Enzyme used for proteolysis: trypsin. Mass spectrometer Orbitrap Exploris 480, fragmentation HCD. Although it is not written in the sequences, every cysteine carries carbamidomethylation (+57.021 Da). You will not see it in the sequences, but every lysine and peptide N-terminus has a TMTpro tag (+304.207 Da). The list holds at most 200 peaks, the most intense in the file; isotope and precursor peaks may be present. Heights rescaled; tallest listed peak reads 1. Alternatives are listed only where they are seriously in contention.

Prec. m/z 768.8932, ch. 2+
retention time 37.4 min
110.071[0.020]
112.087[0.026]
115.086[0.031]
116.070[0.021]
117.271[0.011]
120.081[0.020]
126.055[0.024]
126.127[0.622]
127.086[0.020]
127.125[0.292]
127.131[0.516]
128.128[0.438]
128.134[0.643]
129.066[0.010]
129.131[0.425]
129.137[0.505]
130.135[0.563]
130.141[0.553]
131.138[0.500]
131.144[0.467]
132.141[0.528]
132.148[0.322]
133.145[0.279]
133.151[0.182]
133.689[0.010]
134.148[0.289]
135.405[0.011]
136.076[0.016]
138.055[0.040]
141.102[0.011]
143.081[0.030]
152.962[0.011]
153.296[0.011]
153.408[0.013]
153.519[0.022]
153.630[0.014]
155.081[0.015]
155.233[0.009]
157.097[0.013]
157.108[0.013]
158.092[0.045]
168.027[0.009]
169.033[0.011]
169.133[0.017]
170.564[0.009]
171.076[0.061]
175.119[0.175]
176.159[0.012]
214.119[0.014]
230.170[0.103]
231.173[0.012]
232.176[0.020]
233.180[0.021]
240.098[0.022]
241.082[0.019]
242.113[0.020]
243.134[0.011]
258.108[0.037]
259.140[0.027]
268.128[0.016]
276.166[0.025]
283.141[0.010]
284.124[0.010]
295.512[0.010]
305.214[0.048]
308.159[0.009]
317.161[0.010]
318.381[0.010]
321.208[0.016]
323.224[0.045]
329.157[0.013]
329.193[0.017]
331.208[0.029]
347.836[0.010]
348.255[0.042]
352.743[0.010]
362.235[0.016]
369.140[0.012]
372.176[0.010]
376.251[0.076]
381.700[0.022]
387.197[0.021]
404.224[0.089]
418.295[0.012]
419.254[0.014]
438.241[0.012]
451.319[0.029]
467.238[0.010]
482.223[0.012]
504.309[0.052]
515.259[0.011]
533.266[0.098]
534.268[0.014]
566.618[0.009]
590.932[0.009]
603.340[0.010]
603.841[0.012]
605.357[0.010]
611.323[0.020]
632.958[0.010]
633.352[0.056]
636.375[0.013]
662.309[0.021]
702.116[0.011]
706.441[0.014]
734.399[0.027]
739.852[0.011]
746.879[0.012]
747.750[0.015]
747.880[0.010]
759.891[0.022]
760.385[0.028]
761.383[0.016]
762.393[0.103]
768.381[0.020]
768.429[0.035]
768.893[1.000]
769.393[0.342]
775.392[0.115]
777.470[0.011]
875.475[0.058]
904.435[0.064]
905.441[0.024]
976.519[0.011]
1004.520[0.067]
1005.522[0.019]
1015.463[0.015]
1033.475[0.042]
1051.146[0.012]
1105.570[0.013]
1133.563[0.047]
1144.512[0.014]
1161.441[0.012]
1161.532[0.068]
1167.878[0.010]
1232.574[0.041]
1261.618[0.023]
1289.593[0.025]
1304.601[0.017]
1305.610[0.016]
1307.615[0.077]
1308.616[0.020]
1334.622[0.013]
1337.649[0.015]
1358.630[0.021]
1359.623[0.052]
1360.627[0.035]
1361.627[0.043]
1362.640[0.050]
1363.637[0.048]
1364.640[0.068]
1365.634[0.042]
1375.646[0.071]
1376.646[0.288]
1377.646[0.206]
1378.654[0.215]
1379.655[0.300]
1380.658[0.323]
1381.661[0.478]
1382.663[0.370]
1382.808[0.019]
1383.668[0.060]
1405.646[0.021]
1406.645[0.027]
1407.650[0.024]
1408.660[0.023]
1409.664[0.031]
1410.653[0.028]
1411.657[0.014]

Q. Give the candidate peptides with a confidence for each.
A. AQQ[+0.9840]ELEEQTR
Chance of being right: 99%
Runners-up: none

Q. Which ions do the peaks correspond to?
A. [(112.087, "R-NH3 immonium"), (126.127, "reporter"), (127.125, "reporter"), (127.131, "reporter"), (128.128, "reporter"), (128.134, "reporter"), (129.131, "reporter"), (129.137, "reporter"), (130.135, "reporter"), (130.141, "reporter"), (131.138, "reporter"), (131.144, "reporter"), (132.141, "reporter"), (132.148, "reporter"), (133.145, "reporter"), (133.151, "reporter"), (134.148, "reporter"), (157.108, "y1-H2O"), (158.092, "y1-NH3"), (175.119, "y1"), (259.140, "y2-NH3"), (276.166, "y2"), (305.214, "intact tag"), (348.255, "a1"), (372.176, "internal-Q[+0.9840]EL"), (376.251, "b1"), (387.197, "y3-NH3"), (404.224, "y3"), (504.309, "b2"), (515.259, "y4-H2O"), (533.266, "y4"), (534.268, "y4 isotope"), (605.357, "a3"), (633.352, "b3"), (662.309, "y5"), (734.399, "a4"), (759.891, "parent-H2O 2+"), (760.385, "parent-NH3 2+"), (762.393, "b4"), (768.893, "parent 2+"), (769.393, "parent 2+ isotope"), (775.392, "y6"), (875.475, "b5"), (904.435, "y7"), (905.441, "y7 isotope"), (976.519, "a6"), (1004.520, "b6"), (1005.522, "b6 isotope"), (1015.463, "y8-H2O"), (1033.475, "y8"), (1105.570, "a7"), (1133.563, "b7"), (1144.512, "y9-NH3"), (1161.532, "y9"), (1261.618, "b8")]

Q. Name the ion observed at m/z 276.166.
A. Ion y2 is the peak at m/z 276.166: the last 2 residues (TR), charge 1+.

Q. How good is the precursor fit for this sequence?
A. Theory gives m/z 768.8949; the error is then -2.2 ppm.

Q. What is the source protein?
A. Moesin (MSN, P26038), residues 361 to 370.